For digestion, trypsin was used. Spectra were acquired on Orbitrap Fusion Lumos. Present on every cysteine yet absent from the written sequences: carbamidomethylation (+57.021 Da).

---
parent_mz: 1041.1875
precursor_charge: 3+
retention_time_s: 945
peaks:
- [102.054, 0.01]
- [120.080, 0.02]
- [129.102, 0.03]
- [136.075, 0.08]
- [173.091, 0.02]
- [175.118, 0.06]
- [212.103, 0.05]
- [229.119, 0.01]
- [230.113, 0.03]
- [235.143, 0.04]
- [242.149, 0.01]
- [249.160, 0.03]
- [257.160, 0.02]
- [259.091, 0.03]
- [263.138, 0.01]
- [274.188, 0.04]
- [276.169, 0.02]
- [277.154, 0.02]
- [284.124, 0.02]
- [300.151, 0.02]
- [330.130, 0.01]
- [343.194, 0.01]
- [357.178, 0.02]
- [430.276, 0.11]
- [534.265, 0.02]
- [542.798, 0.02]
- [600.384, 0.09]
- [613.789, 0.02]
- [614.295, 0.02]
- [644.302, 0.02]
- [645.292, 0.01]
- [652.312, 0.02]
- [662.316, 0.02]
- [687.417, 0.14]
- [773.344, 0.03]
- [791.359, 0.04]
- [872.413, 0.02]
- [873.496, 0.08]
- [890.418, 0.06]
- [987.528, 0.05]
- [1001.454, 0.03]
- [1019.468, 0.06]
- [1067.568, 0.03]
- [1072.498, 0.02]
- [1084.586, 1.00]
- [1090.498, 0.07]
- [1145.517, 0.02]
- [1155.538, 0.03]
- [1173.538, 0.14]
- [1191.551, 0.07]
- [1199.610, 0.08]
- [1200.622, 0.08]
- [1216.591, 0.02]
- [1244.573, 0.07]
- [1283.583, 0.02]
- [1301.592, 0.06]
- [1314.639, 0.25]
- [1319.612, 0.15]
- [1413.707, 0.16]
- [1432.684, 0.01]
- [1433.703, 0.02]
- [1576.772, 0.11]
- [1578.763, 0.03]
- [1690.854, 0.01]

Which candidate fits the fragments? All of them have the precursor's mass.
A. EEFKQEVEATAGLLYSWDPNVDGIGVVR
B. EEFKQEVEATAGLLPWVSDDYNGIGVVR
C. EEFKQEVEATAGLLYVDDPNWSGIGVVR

Chosen: C (EEFKQEVEATAGLLYVDDPNWSGIGVVR).

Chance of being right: 0.99
Ion assignments: 1084.586: y10 | 1314.639: y12 | 1413.707: y13 | 1319.612: b12 | 687.417: y7 | 1173.538: b10-H2O | 430.276: y4 | 1576.772: y14 | 600.384: y6 | 873.496: y8 | 1200.622: y11 isotope | 1199.610: y11 | 136.075: Imm-Y | 1191.551: b10 | 1090.498: b9 | 1244.573: b11-H2O | 1019.468: b8 | 175.118: y1 | 1301.592: b12-H2O | 890.418: b7 | 212.103: int. PN | 987.528: y9 | 235.143: int. YV-CO | 274.188: y2 | 791.359: b6 | 773.344: b6-H2O | 1001.454: b8-H2O | 259.091: b2 | 230.113: int. TAG | 1067.568: y10-NH3 | 249.160: int. LY-CO | 872.413: b7-H2O | 120.080: Imm-F | 644.302: b5-H2O | 276.169: int. FK | 1072.498: b9-H2O | 277.154: int. LY | 542.798: y10++ | 662.316: b5 | 173.091: int. AT | 357.178: int. QEV | 257.160: y2-NH3 | 242.149: int. AGL | 330.130: int. VDD | 263.138: int. YV | 1690.854: b15-H2O | 229.119: int. EV | 102.054: a1 | 645.292: b5-NH3 | 343.194: int. TAGL | 1432.684: b13